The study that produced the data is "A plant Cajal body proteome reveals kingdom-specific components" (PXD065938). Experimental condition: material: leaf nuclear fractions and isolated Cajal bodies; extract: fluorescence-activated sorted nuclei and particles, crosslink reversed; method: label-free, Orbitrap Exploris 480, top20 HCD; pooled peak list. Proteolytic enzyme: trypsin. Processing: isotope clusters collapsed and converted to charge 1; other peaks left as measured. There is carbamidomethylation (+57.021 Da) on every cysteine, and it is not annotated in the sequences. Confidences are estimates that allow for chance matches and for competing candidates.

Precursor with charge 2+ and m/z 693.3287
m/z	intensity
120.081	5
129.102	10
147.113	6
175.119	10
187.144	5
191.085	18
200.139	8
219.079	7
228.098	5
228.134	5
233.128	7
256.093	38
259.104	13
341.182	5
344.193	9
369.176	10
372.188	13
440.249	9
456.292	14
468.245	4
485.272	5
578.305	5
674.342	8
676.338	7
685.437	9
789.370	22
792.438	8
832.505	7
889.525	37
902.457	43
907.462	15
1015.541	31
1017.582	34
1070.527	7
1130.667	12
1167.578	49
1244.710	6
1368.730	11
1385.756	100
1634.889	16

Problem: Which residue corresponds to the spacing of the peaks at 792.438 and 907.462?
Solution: Gap 115.024: aspartate (D), residue mass 115.027.

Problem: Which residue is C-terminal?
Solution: R, arginine.

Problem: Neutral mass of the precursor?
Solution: 1384.643 Da, calculated as (m/z − 1.00728) × 2.

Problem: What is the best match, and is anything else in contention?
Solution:
1) M(ox)APYDTIQFQR [very high, 99%]

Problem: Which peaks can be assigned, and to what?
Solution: 175.119 -> y(1), 578.305 -> y(4), 792.438 -> y(6), 907.462 -> y(7), 1070.527 -> y(8), 1167.578 -> y(9), 219.079 -> b(2), 191.085 -> a(2), 120.081 -> immonium F

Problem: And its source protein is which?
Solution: Vacuole membrane protein 1 (LOC104246780, A0A1U7YQ42, Nicotiana sylvestris), residues 153 to 163 (shared; other genes: 2).

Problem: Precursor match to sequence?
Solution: The m/z calculates to 693.3295, so the error is -1.2 ppm.